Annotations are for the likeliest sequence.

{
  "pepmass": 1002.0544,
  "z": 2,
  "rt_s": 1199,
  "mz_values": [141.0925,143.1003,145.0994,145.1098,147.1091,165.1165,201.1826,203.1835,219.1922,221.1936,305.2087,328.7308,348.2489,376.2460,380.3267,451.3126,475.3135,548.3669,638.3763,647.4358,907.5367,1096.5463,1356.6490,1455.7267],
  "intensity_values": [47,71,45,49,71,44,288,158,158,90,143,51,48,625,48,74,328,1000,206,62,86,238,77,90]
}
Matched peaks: 548.3669 y2; 376.2460 b1; 475.3135 b2; 1096.5463 b7; 638.3763 b3; 305.2087 cleaved tag; 1455.7267 b10; 907.5367 y5; 1356.6490 b9; 451.3126 y1; 647.4358 y3; 348.2489 a1
Best hit: (itraq8)-AVYSNQEPYVPK(itraq8) - 99%
PTMs: an iTRAQ 8-plex tag on the N-terminus and an iTRAQ 8-plex tag on K12
Chemical formula: C78[13C]14H143N21[15N]2O26
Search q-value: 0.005
Order not shown by the fragments: S4-E7, P8-Y9

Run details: Digestion was done with trypsin. Which instrument? Q Exactive.